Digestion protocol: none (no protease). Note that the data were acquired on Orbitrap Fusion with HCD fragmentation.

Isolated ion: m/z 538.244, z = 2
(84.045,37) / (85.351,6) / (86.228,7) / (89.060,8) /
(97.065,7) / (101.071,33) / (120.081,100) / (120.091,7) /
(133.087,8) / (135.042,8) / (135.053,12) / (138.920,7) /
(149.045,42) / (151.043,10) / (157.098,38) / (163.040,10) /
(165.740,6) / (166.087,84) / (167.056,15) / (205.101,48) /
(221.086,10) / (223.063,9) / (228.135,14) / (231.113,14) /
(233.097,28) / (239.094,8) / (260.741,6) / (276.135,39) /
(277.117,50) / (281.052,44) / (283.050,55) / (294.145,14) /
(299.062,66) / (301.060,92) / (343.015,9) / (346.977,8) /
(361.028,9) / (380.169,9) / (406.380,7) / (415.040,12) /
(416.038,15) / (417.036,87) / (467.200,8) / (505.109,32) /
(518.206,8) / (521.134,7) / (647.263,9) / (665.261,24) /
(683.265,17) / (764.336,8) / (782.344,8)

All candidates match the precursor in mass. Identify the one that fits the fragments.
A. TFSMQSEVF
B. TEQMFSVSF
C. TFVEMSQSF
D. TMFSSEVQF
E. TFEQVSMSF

It's D: TMFSSEVQF. Matches among the b and y ions: 2 for A, 1 for B, 1 for C, 7 for D and 1 for E.

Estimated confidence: 0.99
Ions assigned: 84.045 (imm(E-H2O)); 101.071 (imm(Q)); 120.081 (imm(F)); 166.087 (y1+); 205.101 (a2+); 233.097 (b2+); 276.135 (y2-H2O+); 277.117 (y2-NH3+); 294.145 (y2+); 380.169 (b3+); 467.200 (b4+); 665.261 (b6-H2O+); 683.265 (b6+); 764.336 (b7-H2O+); 782.344 (b7+)